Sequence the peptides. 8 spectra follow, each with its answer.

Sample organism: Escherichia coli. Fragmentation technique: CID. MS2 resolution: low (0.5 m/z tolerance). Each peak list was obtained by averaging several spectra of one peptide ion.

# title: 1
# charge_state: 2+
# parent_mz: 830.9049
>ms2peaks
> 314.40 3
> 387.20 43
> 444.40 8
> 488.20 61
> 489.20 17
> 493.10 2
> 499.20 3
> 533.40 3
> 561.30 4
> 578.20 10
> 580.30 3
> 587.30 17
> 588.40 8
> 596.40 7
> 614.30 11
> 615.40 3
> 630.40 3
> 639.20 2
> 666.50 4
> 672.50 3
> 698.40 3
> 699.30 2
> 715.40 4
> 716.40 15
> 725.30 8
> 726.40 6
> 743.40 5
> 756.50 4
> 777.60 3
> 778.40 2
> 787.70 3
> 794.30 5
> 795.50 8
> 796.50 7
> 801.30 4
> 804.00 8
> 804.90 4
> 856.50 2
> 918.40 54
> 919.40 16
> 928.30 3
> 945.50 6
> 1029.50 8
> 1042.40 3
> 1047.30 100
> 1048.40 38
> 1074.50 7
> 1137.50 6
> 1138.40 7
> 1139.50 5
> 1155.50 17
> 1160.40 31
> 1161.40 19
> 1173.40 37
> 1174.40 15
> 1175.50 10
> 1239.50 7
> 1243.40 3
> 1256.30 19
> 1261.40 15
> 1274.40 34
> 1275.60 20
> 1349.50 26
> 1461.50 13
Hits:
- AQLSTIESDEVTPDR - 99%
Share of listed intensity explained: 78%
Order taken from the database: L3-S4, S8-D9, P13-R15
Fragment ions: 387.20: y3; 488.20: y4; 489.20: y4 isotope; 587.30: y5; 588.40: y5 isotope; 596.40: b6-H2O; 614.30: b6; 615.40: b6 isotope; 698.40: y6-H2O; 715.40: a7; 716.40: y6; 725.30: b7-H2O; 743.40: b7; 795.50: y14++; 918.40: y8; 919.40: y8 isotope; 928.30: b9-NH3; 945.50: b9; 1029.50: y9-H2O; 1047.30: y9; 1048.40: y9 isotope; 1074.50: b10; 1155.50: b11-H2O; 1160.40: y10; 1161.40: y10 isotope; 1173.40: b11; 1174.40: b11 isotope; 1243.40: y11-H2O; 1261.40: y11; 1274.40: b12; 1275.60: b12 isotope; 1461.50: y13

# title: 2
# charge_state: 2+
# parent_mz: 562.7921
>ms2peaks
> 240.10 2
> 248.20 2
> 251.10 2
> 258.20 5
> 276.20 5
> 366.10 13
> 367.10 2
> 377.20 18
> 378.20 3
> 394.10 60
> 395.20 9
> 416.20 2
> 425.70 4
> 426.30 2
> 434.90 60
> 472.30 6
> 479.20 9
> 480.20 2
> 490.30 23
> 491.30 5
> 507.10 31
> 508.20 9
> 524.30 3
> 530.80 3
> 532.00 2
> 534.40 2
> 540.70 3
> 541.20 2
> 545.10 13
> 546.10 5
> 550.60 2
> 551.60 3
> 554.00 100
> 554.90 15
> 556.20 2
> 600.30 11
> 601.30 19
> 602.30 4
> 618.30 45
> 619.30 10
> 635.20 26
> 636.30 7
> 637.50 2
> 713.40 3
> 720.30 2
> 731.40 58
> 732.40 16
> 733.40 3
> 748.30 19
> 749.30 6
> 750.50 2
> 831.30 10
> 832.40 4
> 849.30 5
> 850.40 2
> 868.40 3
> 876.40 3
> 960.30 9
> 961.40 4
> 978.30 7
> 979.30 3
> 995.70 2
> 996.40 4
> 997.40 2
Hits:
- C(pyrocam)LHLQLTEK - 99%
Share of listed intensity explained: 83%
Order taken from the database: C1-L2
Fragment ions: 276.20: y2; 366.10: a3; 377.20: y3; 378.20: y3 isotope; 394.10: b3; 395.20: b3 isotope; 434.90: y7++; 472.30: y4-H2O; 479.20: a4; 490.30: y4; 507.10: b4; 508.20: b4 isotope; 554.00: prec-H2O++; 600.30: y5-H2O; 601.30: y5-NH3; 602.30: y5-NH3 isotope; 618.30: y5; 619.30: y5 isotope; 635.20: b5; 636.30: b5 isotope; 713.40: y6-H2O; 720.30: a6; 731.40: y6; 732.40: y6 isotope; 748.30: b6; 749.30: b6 isotope; 831.30: b7-H2O; 849.30: b7; 868.40: y7; 978.30: b8; 979.30: b8 isotope

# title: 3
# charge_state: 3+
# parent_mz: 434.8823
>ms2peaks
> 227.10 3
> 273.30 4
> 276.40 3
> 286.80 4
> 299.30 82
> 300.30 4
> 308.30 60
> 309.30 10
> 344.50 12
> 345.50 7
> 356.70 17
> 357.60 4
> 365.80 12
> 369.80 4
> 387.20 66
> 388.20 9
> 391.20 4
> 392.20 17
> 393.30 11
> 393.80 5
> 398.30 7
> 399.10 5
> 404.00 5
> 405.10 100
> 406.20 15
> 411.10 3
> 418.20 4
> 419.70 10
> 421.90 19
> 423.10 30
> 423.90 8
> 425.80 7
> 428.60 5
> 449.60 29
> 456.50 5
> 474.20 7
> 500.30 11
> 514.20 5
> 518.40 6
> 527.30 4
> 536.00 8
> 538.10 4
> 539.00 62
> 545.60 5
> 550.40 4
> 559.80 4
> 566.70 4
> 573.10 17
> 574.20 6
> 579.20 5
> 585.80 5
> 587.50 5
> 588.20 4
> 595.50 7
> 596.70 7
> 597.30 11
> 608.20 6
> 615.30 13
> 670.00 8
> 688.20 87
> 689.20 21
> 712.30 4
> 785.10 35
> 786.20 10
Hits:
- FPNDVDPIETR - 99%
Share of listed intensity explained: 41%
Order taken from the database: F1-D4, P7-I8, E9-R11
Fragment ions: 308.30: y5++; 344.50: b6++; 356.70: y6-H2O++; 365.80: y6++; 405.10: y3; 406.20: y3 isotope; 449.60: b8++; 474.20: b4; 573.10: b5; 574.20: b5 isotope; 615.30: y5; 688.20: b6; 689.20: b6 isotope

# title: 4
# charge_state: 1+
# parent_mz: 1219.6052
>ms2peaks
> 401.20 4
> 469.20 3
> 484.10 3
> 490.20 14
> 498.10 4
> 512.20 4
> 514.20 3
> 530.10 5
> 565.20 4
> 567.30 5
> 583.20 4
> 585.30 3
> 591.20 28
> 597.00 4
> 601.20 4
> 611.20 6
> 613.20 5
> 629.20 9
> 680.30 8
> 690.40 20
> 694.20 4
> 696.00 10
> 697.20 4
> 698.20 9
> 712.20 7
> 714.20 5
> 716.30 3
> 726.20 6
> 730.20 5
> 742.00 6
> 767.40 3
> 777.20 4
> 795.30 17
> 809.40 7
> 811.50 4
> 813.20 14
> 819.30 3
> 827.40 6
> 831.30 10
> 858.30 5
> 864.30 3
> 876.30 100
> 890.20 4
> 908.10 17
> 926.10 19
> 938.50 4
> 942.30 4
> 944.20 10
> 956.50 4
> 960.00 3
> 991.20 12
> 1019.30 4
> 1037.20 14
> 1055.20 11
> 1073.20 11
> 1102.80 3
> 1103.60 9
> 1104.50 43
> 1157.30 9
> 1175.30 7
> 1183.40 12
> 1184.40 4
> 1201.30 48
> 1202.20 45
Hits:
- DIDGEVTTLEK - 99%
Share of listed intensity explained: 49%
Order taken from the database: G4-E5
Fragment ions: 490.20: y4; 591.20: y5; 629.20: b6; 690.40: y6; 813.20: b8-H2O; 831.30: b8; 876.30: y8; 944.20: b9; 991.20: y9; 1055.20: b10-H2O; 1073.20: b10; 1104.50: y10; 1201.30: prec-H2O

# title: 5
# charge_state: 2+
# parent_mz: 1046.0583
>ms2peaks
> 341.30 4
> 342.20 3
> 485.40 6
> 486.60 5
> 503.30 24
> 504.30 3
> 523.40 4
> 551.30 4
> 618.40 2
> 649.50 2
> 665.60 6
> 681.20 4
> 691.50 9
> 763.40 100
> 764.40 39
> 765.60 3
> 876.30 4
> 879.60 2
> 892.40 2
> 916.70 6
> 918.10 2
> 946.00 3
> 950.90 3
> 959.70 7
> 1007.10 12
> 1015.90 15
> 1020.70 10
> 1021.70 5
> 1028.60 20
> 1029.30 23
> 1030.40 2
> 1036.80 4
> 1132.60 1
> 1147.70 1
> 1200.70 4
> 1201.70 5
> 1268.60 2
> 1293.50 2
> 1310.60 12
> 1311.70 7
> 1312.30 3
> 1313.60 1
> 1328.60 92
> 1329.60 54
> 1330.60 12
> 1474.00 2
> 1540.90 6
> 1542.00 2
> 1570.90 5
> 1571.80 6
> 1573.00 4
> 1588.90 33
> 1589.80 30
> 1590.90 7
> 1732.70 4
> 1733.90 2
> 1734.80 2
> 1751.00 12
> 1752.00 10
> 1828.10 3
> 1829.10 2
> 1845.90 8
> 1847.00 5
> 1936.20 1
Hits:
- ALRPLPDKFHGLQDQEAR - 90%
Share of listed intensity explained: 73%
Order taken from the database: A1-R3, P4-L5, P6-D7, F9-H10, G11-Q13, Q15-E16, A17-R18
Fragment ions: 341.30: b3; 485.40: y4-H2O; 503.30: y4; 504.30: y4 isotope; 523.40: a5; 551.30: b5; 618.40: y5; 763.40: b7; 764.40: b7 isotope; 876.30: y15++; 916.70: y8; 1020.70: b9-H2O; 1200.70: y10; 1310.60: y11-H2O; 1328.60: y11; 1329.60: y11 isotope; 1474.00: b13; 1540.90: y13; 1542.00: y13 isotope; 1570.90: b14-H2O; 1571.80: b14-NH3; 1573.00: b14-NH3 isotope; 1588.90: b14; 1589.80: b14 isotope; 1751.00: y15; 1752.00: y15 isotope; 1828.10: b16-H2O; 1845.90: b16; 1847.00: b16 isotope

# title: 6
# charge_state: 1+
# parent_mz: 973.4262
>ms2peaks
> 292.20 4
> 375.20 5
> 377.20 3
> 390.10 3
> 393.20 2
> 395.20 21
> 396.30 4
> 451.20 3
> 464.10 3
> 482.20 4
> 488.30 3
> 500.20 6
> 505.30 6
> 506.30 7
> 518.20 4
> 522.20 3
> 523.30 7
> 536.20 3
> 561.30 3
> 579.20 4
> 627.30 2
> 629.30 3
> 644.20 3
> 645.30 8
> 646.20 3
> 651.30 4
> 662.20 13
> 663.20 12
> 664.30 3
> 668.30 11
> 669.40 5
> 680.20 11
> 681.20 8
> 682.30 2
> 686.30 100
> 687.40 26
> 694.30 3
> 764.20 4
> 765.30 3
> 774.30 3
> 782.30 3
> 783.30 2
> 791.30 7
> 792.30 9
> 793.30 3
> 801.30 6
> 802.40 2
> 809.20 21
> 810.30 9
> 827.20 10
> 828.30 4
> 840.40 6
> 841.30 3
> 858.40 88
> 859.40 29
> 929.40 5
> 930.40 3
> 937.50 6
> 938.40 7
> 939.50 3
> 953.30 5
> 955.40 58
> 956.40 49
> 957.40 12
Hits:
- DGDYQTFK - 99%
Share of listed intensity explained: 61%
Order taken from the database: G2-D3, Y4-Q5
Fragment ions: 395.20: y3; 396.30: y3 isotope; 662.20: b6-H2O; 668.30: y5-H2O; 669.40: y5-H2O isotope; 680.20: b6; 686.30: y5; 687.40: y5 isotope; 809.20: b7-H2O; 810.30: b7-H2O isotope; 827.20: b7; 828.30: b7 isotope; 858.40: y7; 859.40: y7 isotope; 955.40: prec-H2O

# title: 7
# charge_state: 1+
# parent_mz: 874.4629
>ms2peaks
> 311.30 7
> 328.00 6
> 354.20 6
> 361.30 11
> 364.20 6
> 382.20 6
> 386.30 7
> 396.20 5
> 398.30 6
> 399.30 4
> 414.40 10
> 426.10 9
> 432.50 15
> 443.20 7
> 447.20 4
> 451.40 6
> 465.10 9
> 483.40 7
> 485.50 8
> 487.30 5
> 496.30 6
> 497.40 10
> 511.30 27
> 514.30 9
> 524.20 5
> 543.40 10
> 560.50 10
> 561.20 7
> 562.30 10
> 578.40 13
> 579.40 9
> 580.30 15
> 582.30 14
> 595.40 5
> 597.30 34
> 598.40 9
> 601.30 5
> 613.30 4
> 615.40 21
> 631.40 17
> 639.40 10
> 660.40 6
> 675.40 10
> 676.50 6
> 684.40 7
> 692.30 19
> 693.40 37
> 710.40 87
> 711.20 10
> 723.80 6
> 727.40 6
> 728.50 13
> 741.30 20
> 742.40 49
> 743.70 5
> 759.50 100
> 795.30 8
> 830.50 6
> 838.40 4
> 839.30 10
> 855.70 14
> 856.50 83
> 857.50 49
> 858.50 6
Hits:
- DQAQATLK - 99%
Share of listed intensity explained: 44%
Order taken from the database: Q4-A5
Fragment ions: 361.30: y3; 414.40: y4-H2O; 496.30: b5-H2O; 514.30: b5; 543.40: y5-NH3; 560.50: y5; 597.30: b6-H2O; 598.40: b6-H2O isotope; 615.40: b6; 631.40: y6; 710.40: b7-H2O; 728.50: b7; 759.50: y7; 856.50: prec-H2O

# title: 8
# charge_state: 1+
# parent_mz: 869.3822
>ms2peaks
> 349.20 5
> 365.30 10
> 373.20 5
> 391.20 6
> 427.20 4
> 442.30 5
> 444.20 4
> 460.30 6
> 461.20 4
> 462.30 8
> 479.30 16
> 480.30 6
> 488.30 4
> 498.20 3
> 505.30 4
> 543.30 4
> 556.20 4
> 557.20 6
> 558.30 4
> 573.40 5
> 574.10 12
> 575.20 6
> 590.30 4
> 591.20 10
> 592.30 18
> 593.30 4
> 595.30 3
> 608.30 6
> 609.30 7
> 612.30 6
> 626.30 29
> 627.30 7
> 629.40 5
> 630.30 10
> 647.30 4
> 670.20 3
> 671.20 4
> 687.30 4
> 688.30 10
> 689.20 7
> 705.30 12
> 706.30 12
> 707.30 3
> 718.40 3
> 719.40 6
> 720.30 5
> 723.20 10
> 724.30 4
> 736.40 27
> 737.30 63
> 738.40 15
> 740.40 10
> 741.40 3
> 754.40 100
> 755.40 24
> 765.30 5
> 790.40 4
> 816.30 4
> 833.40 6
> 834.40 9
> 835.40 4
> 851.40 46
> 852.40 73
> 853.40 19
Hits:
- DQFNSMK - 99%
Share of listed intensity explained: 63%
Order taken from the database: none
Fragment ions: 365.30: y3; 479.30: y4; 480.30: y4 isotope; 592.30: b5; 593.30: b5 isotope; 626.30: y5; 627.30: y5 isotope; 705.30: b6-H2O; 723.20: b6; 724.30: b6 isotope; 736.40: y6-H2O; 737.30: y6-NH3; 738.40: y6-NH3 isotope; 754.40: y6; 755.40: y6 isotope; 851.40: prec-H2O; 852.40: prec-NH3